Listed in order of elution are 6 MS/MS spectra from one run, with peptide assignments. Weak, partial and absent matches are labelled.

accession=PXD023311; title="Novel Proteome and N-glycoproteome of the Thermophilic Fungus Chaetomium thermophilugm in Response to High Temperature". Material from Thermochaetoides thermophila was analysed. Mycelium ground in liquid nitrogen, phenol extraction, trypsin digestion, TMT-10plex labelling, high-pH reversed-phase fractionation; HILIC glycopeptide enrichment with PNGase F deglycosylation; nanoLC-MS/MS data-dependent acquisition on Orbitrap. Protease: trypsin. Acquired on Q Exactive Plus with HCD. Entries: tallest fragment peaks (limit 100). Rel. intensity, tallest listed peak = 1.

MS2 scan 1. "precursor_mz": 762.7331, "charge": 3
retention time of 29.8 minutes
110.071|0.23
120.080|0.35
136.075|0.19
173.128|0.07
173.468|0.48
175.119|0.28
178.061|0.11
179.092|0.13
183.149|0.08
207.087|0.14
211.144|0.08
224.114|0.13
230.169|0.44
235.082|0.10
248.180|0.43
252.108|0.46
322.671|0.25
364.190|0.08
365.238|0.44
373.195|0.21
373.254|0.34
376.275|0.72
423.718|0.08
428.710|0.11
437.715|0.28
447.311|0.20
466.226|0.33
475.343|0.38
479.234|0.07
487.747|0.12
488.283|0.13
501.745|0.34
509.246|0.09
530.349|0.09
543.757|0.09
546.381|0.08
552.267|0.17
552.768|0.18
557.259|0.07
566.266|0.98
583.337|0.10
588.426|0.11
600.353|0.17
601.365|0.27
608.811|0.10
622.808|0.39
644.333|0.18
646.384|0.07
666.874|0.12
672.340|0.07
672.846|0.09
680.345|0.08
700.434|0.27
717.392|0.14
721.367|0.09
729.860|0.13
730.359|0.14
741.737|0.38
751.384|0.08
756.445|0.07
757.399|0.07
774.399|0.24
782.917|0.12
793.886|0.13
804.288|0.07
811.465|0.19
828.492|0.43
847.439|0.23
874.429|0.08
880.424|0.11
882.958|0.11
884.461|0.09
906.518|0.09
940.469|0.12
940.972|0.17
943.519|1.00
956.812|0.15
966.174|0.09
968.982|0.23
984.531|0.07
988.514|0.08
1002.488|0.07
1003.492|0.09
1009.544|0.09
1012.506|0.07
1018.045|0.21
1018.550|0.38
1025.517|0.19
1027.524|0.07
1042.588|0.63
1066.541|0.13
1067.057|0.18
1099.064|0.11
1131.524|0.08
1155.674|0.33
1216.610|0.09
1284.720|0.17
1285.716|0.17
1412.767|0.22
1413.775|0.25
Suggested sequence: [TMT6plex]-GH[Carbamidomethyl]YTEGAELVDQVLDVVR - 70%
Fragment assignments: 175.119 y1 | 373.254 y3 | 488.283 y4 | 601.365 y5 | 700.434 y6 | 828.492 y7 | 943.519 y8 | 1042.588 y9 | 1155.674 y10 | 1284.720 y11 | 1412.767 y13 | 644.333 b3 | 322.671 b3²⁺ | 373.195 b4²⁺ | 874.429 b5 | 437.715 b5²⁺ | 466.226 b6²⁺ | 1002.488 b7 | 501.745 b7²⁺ | 1131.524 b8 | 566.266 b8²⁺ | 622.808 b9²⁺ | 672.340 b10²⁺ | 729.860 b11²⁺ | 793.886 b12²⁺ | 811.465 y7-NH3 | 364.190 b4-H2O²⁺ | 428.710 b5-H2O²⁺ | 557.259 b8-H2O²⁺ | 110.071 imm H | 136.075 imm Y | 230.169 cleaved tag | 672.846 b10²⁺+i | 730.359 b11²⁺+i | 1285.716 y11+i | 1413.775 y13+i

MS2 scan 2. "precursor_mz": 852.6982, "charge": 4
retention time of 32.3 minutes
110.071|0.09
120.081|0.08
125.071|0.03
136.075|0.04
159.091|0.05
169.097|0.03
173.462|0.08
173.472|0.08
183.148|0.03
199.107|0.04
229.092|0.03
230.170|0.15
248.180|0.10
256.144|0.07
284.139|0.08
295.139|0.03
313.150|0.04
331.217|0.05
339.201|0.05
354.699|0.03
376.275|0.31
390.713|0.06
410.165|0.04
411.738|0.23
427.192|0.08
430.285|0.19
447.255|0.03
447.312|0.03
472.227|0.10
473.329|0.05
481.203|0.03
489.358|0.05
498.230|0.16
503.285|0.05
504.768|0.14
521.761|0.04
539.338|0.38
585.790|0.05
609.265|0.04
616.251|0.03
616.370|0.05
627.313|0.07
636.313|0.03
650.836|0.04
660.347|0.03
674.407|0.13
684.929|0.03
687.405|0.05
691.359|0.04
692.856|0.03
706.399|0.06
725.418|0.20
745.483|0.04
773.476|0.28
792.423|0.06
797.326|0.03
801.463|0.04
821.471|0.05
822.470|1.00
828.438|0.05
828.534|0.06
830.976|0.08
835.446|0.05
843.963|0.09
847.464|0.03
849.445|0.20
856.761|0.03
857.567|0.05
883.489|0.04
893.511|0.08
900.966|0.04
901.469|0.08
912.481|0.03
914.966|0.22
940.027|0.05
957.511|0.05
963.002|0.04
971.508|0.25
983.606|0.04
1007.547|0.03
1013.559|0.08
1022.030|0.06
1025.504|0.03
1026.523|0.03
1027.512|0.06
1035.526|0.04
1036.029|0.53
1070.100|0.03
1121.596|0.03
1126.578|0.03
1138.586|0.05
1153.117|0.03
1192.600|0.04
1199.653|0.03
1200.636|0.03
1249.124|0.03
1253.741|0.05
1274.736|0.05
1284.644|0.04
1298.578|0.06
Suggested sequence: [TMT6plex]-TVPFVPISGFHGDNM[Oxidation]LEPTNNAPWYK[TMT6plex] at M+2 - 50%; alternatively [TMT6plex]-TVPFVPISGFHGDNMLEP[Oxidation]TNNAPWYK[TMT6plex] at M+2 - 40%
Fragment assignments under the best match: 376.275 y1 | 539.338 y2 | 725.418 y3 | 822.470 y4 | 411.738 y4²⁺ | 893.511 y5 | 447.255 y5²⁺ | 1007.547 y6 | 1121.596 y7 | 660.347 y9²⁺ | 331.217 b1 | 430.285 b2 | 674.407 b4 | 773.476 b5 | 983.606 b7 | 1274.736 b10 | 706.399 b11²⁺ | 792.423 b13²⁺ | 849.445 b14²⁺ | 354.699 y3-NH3²⁺ | 745.483 a5 | 169.097 internal-AP | 199.107 internal-PT | 229.092 internal-NN | 256.144 internal-PW-CO | 284.139 internal-PW | 295.139 internal-PTN-H2O | 313.150 internal-PTN | 427.192 internal-PTNN | 498.230 internal-PTNNA | 110.071 imm H | 120.081 imm F | 136.075 imm Y | 159.091 imm W | 230.170 cleaved tag

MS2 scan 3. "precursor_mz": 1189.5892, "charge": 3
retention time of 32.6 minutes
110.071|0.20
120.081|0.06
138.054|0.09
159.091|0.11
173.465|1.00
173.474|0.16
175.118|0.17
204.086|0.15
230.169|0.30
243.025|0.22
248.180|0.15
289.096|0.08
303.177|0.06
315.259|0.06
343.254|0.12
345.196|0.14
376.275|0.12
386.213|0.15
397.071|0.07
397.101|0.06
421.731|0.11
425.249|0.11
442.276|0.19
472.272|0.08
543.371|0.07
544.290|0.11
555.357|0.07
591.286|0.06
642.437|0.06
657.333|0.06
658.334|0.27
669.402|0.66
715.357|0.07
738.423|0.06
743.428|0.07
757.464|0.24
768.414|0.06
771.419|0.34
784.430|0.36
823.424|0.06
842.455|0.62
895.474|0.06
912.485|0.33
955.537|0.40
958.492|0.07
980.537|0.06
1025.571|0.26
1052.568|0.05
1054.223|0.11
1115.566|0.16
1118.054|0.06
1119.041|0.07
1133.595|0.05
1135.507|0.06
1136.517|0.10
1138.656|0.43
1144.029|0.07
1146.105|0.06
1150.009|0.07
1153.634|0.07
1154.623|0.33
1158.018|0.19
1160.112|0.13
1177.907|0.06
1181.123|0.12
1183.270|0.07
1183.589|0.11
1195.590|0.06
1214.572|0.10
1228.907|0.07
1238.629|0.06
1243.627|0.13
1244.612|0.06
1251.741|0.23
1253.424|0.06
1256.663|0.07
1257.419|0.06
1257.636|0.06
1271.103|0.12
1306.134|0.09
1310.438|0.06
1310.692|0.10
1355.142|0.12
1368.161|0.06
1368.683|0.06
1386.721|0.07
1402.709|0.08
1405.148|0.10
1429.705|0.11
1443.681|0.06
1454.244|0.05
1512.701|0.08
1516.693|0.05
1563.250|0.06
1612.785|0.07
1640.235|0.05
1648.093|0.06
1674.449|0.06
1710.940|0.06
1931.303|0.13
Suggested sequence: [TMT6plex]-DAGANLAIC[Carbamidomethyl]QWGFDDEANHLLLQN[Deamidated]NLPAVR at M+1 - 85%
Theoretical neutral mass: 3564.7623 Da
Cleavages seen: 18 of 29
Fragment assignments: 175.118 y1 | 442.276 y4 | 555.357 y5 | 669.402 y6 | 784.430 y7 | 912.485 y8 | 1025.571 y9 | 1138.656 y10 | 1251.741 y11 | 345.196 b1 | 544.290 b4 | 658.334 b5 | 771.419 b6 | 842.455 b7 | 955.537 b8 | 1115.566 b9 | 1243.627 b10 | 1429.705 b11 | 1158.018 b19²⁺ | 1271.103 b21²⁺ | 425.249 y4-NH3 | 743.428 a6 | 1183.589 p-NH3³⁺ | 289.096 internal-C[Carbamidomethyl]Q | 110.071 imm H | 120.081 imm F | 159.091 imm W | 230.169 cleaved tag

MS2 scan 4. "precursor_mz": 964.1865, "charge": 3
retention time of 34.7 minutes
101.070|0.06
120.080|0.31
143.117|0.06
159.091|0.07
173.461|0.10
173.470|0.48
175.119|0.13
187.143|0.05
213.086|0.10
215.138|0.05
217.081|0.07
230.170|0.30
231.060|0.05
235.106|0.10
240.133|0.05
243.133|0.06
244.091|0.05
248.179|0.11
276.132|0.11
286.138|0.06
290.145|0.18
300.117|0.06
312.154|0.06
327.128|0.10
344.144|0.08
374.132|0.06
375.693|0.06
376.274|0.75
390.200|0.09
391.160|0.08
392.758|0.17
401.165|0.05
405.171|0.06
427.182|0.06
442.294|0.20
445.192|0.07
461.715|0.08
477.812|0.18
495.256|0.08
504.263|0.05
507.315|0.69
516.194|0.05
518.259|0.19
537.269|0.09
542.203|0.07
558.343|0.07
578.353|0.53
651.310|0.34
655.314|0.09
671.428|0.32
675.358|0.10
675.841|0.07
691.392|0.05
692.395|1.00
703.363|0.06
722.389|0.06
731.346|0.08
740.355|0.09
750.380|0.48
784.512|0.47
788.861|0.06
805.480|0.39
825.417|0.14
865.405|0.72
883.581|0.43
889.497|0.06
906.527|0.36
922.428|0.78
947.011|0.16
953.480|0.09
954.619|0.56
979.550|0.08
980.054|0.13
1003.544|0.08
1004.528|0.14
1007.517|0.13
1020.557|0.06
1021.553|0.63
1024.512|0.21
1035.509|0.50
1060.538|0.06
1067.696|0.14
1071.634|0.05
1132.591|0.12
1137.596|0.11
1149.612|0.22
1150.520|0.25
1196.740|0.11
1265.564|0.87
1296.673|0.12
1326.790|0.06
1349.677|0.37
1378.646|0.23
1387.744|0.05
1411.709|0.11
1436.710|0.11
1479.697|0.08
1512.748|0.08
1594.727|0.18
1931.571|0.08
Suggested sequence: [TMT6plex]-TLNLLVAIEEQSPDIAQGLHLDDR at M+1 - 98%
Theoretical neutral mass: 2888.5446 Da
Cleavages seen: 18 of 23
Fragment assignments: 175.119 y1 | 290.145 y2 | 405.171 y3 | 518.259 y4 | 655.314 y5 | 825.417 y7 | 953.480 y8 | 1024.512 y9 | 1137.596 y10 | 1349.677 y12 | 1436.710 y13 | 558.343 b3 | 671.428 b4 | 784.512 b5 | 883.581 b6 | 954.619 b7 | 1067.696 b8 | 1196.740 b9 | 750.380 y6-H2O | 375.693 y6-H2O²⁺ | 300.117 internal-SPD | 344.144 internal-LDD | 101.070 imm Q | 230.170 cleaved tag

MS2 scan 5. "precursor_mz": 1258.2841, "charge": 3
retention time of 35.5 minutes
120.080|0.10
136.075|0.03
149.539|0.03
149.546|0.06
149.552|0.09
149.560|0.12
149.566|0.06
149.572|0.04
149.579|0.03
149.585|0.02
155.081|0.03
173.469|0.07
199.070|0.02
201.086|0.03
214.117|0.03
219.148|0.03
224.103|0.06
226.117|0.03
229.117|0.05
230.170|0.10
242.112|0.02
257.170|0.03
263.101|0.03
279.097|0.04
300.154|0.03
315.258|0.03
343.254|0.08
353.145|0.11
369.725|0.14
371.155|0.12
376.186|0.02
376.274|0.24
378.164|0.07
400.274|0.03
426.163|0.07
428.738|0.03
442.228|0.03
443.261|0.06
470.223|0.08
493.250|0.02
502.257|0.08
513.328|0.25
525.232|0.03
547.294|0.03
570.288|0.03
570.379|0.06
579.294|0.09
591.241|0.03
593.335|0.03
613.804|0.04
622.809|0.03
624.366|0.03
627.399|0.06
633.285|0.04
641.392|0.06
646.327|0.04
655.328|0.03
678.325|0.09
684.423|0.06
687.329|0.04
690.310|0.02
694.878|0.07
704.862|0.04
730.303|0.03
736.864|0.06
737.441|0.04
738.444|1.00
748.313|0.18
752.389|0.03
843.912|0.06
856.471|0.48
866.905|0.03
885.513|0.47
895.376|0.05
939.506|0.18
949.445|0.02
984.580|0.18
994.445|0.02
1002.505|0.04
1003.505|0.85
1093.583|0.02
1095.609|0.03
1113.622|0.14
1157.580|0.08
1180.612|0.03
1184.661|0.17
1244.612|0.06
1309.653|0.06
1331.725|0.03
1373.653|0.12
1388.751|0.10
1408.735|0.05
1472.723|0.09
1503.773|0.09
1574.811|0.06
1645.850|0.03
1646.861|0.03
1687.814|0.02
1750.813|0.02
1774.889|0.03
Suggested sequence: [TMT6plex]-LGLGGGGDM[Oxidation]PGSEVYDFVEAADGFAEVFPQHK[TMT6plex] at M+2 - 99%
Theoretical neutral mass: 3769.8340 Da
Cleavages seen: 26 of 31
Fragment assignments: 376.274 y1 | 513.328 y2 | 257.170 y2²⁺ | 641.392 y3 | 738.444 y4 | 369.725 y4²⁺ | 885.513 y5 | 443.261 y5²⁺ | 984.580 y6 | 1113.622 y7 | 1184.661 y8 | 1331.725 y9 | 1388.751 y10 | 694.878 y10²⁺ | 1503.773 y11 | 752.389 y11²⁺ | 1574.811 y12 | 1645.850 y13 | 1774.889 y14 | 343.254 b1 | 400.274 b2 | 570.379 b4 | 627.399 b5 | 684.423 b6 | 856.471 b8 | 1003.505 b9 | 1157.580 b11 | 1244.612 b12 | 1373.653 b13 | 1472.723 b14 | 1750.813 b16 | 624.366 y3-NH3 | 1095.609 y7-H2O | 1002.505 y16-NH3²⁺ | 939.506 b9-CH4SO | 1093.583 b11-CH4SO | 1180.612 b12-CH4SO | 1309.653 b13-CH4SO | 315.258 a1 | 155.081 internal-PG | 201.086 internal-EA | 224.103 internal-PGS-H2O | 226.117 internal-PQ | 229.117 internal-EV | 242.112 internal-PGS | 263.101 internal-DF | 279.097 internal-YD | 300.154 internal-VEA | 371.155 internal-PGSE | 376.186 internal-FVE | 378.164 internal-VYD | 426.163 internal-YDF | 470.223 internal-PGSEV | 525.232 internal-VYDF | 633.285 internal-PGSEVY | 120.080 imm F | 136.075 imm Y | 230.170 cleaved tag | 1646.861 y13+i

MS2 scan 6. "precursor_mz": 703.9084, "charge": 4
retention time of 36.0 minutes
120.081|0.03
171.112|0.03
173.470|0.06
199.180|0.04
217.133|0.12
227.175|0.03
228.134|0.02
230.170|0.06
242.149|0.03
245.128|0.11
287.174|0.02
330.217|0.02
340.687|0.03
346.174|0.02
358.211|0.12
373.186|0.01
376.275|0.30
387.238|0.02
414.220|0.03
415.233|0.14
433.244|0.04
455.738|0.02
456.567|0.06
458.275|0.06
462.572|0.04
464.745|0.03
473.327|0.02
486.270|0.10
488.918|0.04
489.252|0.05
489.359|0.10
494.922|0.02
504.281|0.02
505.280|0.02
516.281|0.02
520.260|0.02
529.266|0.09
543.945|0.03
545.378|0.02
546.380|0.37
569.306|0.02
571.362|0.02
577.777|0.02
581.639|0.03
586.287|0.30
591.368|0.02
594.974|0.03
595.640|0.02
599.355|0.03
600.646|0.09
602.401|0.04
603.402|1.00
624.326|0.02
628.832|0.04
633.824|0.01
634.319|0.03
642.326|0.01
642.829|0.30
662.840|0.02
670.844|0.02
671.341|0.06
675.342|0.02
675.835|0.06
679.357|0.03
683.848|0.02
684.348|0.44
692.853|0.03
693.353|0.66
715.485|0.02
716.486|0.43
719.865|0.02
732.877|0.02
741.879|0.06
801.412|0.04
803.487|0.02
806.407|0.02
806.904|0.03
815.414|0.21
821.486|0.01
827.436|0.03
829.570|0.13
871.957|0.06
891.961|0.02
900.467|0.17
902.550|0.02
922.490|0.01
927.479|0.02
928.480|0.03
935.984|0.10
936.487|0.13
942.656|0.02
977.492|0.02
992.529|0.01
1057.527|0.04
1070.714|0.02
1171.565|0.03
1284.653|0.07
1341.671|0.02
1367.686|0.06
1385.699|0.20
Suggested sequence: [TMT6plex]-AH[Carbamidomethyl]ANFTENLTPFLGALLIGGLK[TMT6plex] - 70%
Fragment assignments: 376.275 y1 | 489.359 y2 | 546.380 y3 | 603.402 y4 | 716.486 y5 | 829.570 y6 | 942.656 y7 | 1070.714 y9 | 340.687 b4²⁺ | 827.436 b5 | 414.220 b5²⁺ | 928.480 b6 | 464.745 b6²⁺ | 1057.527 b7 | 529.266 b7²⁺ | 1171.565 b8 | 586.287 b8²⁺ | 1284.653 b9 | 642.829 b9²⁺ | 1385.699 b10 | 693.353 b10²⁺ | 741.879 b11²⁺ | 815.414 b12²⁺ | 871.957 b13²⁺ | 900.467 b14²⁺ | 935.984 b15²⁺ | 992.529 b16²⁺ | 455.738 b6-H2O²⁺ | 520.260 b7-H2O²⁺ | 577.777 b8-NH3²⁺ | 633.824 b9-H2O²⁺ | 634.319 b9-NH3²⁺ | 1367.686 b10-H2O | 684.348 b10-H2O²⁺ | 732.877 b11-H2O²⁺ | 806.407 b12-H2O²⁺ | 806.904 b12-NH3²⁺ | 891.961 b14-NH3²⁺ | 927.479 b15-NH3²⁺ | 171.112 internal-LG | 199.180 internal-LL-CO | 217.133 internal-PF-CO | 227.175 internal-LL | 228.134 internal-NL | 242.149 internal-LGA | 245.128 internal-PF | 346.174 internal-TPF | 358.211 internal-PFL | 415.233 internal-PFLG | 486.270 internal-PFLGA | 599.355 internal-PFLGAL | 120.081 imm F | 230.170 cleaved tag | 936.487 b15²⁺+i